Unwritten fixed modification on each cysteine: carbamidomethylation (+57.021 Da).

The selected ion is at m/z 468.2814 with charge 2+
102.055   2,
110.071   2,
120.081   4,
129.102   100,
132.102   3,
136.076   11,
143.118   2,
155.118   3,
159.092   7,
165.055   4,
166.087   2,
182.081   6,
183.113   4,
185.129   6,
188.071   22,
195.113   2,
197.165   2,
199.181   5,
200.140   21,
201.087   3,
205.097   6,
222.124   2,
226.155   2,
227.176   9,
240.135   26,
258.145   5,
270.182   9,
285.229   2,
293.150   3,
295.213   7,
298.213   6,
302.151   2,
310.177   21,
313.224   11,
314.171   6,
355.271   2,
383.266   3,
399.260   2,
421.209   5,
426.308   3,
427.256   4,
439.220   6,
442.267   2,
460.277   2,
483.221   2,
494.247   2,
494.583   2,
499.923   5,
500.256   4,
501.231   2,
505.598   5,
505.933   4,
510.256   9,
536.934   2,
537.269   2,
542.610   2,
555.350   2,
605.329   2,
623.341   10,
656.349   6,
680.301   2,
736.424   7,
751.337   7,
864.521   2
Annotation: 310.177 (y2); 200.140 (b2); 136.076 (Imm-Y); 313.224 (b3); 623.341 (y5); 510.256 (y4); 295.213 (b3-H2O); 736.424 (y6); 298.213 (int(ILA)); 314.171 (int(LAE)); 182.081 (y1); 439.220 (y3); 421.209 (y3-H2O); 183.113 (b2-NH3); 427.256 (int(ILAE)); 293.150 (y2-NH3); 426.308 (b4); 102.055 (Imm-E); 442.267 (int(LAEK)); 864.521 (y7); 605.329 (y5-H2O); 355.271 (int(KIL)); 285.229 (a3)
Ranking:
* AKILAEKY	99%
Modifications: none | Calculated mass: 934.5488 Da | Precursor error: -0.6 ppm | Bonds covered: 7 of 7 | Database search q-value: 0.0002 | From protein: Elongation factor 2 (eef-2, P29691) | Taxon: Caenorhabditis elegans | Neutral mass: 934.548 Da | Termini: one end was not made by the enzyme | Order taken from the database: none

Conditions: The sample under study is from Caenorhabditis elegans. Sample details: strain: syp-4::ha(ie29); gfp::cosa-1(meIs8); genotype: HA-tagged SYP-4, GFP-tagged COSA-1; material: meiotic nuclei from germline; time: young adult (48 hours after L1); medium: peptone-enriched nematode growth medium with E. coli OP50; treatment: bait: anti-HA antibody (SYP-4::HA); extract: anti-HA immunoprecipitation, in-gel digestion. Protease used: chymotrypsin.